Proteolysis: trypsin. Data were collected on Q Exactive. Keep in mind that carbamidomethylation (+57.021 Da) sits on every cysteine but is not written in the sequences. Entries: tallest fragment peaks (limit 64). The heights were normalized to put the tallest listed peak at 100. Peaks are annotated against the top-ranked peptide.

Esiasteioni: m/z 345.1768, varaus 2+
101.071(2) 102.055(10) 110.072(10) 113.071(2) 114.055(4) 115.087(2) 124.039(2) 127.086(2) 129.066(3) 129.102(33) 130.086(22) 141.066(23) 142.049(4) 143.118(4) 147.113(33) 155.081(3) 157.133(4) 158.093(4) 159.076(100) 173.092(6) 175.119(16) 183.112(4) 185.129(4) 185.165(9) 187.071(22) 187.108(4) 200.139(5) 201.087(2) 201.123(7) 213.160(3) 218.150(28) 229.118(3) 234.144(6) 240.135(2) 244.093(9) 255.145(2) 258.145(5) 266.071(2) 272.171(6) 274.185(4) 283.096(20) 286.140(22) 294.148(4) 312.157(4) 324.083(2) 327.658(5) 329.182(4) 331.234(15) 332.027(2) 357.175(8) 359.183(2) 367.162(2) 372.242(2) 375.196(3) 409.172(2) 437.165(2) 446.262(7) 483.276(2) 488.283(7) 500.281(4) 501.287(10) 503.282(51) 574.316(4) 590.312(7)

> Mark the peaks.
ion	m/z
y1	147.113
y2	218.150
y3	331.234
y4	446.262
y5	503.282
y6	574.316
b2	187.071
b3	244.093
y1-H2O	129.102
y1-NH3	130.086
y2-H2O	200.139
y2-NH3	201.123
a2	159.076
int. AG-CO	101.071
int. AG	129.066
int. LA-CO	157.133
int. LA	185.129
int. DL	229.118
int. GDL	286.140
int. AGDL	357.175

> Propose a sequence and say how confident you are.
DAGDLAK [98%]